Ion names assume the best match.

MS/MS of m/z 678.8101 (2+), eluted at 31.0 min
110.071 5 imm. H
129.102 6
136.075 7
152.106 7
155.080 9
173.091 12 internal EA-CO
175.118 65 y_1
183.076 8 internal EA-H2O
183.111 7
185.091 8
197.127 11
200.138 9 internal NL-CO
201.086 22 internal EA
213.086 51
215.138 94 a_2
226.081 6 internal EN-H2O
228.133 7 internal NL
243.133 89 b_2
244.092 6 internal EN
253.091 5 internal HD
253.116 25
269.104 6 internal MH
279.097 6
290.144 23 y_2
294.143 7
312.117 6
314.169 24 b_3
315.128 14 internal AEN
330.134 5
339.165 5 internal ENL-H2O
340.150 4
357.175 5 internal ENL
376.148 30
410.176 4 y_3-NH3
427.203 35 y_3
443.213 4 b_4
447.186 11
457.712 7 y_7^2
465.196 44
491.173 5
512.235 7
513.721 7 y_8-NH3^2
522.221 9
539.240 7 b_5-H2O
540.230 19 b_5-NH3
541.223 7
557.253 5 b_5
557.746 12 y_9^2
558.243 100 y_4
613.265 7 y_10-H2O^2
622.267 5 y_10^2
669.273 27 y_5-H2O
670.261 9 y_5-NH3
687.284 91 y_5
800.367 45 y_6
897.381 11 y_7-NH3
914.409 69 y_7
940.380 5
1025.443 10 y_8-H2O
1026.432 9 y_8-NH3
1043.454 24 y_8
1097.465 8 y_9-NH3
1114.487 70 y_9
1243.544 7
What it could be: {"LEAENLEMHDR": 0.99}
Modifications: none; Molecular formula: C55H89N17O21S; Theoretical neutral mass: 1355.6140 Da; Matched intensity: 78%; Protein match: Tuftelin (TUFT1, Q9NNX1); Organism: Homo sapiens; Precursor neutral mass: 1355.606 Da; Residues the ladder does not order: none

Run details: The sample was sourced from Homo sapiens. Fragmentation used: HCD.